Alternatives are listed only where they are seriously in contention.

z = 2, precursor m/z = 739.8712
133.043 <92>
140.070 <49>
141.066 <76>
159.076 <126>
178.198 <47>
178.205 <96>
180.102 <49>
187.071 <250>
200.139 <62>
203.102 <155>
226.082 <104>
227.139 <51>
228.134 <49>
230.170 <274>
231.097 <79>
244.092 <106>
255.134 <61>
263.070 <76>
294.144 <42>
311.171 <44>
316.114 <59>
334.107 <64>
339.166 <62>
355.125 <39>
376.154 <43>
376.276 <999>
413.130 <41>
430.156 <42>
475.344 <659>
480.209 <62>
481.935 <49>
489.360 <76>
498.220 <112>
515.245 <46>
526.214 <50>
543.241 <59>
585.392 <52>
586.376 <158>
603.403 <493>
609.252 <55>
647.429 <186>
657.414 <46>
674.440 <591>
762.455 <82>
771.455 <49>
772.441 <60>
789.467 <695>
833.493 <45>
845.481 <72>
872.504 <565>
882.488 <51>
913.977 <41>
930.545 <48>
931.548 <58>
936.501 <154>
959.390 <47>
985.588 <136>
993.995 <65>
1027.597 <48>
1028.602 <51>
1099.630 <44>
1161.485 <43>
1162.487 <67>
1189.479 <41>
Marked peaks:
376.276	y1
475.344	y2
603.403	y3
674.440	y4
789.467	y5
936.501	y6
187.071	b2
316.114	b3
430.156	b4
543.241	b5
585.392	y3-18
586.376	y3-17
657.414	y4-17
771.455	y5-18
772.441	y5-17
872.504	y6-64
985.588	y7-64
1099.630	y8-64
413.130	b4-17
526.214	b5-17
159.076	a2
515.245	a5
200.139	int. NL-28
226.082	int. EN-18
228.134	int. NL
244.092	int. EN
263.070	int. M(+15.99)D
334.107	int. M(+15.99)DA
376.154	int. LM(+15.99)D
230.170	cleaved tag
Peptide: GEENLM(+15.99)DAQVK(+229.16), 0.99
Modifications: oxidation on M6 and a TMT 6/10/11-plex tag on K11
Formula: C58[13C]4H104N15[15N]O23S
Monoisotopic mass: 1477.7285 Da
Mass error: -0.5 ppm
Matched intensity: 73%
Cleavages seen: 9 of 10
Observed mass: 1477.728 Da
Residues the ladder does not order: G1-E2

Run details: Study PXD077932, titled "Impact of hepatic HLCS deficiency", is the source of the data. Species of origin: Mus musculus. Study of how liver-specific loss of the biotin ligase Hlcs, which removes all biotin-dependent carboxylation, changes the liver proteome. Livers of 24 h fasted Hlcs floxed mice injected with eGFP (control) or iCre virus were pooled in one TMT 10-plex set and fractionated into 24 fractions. Proteins were digested with trypsin. Run on Orbitrap Fusion Lumos, fragmented with HCD.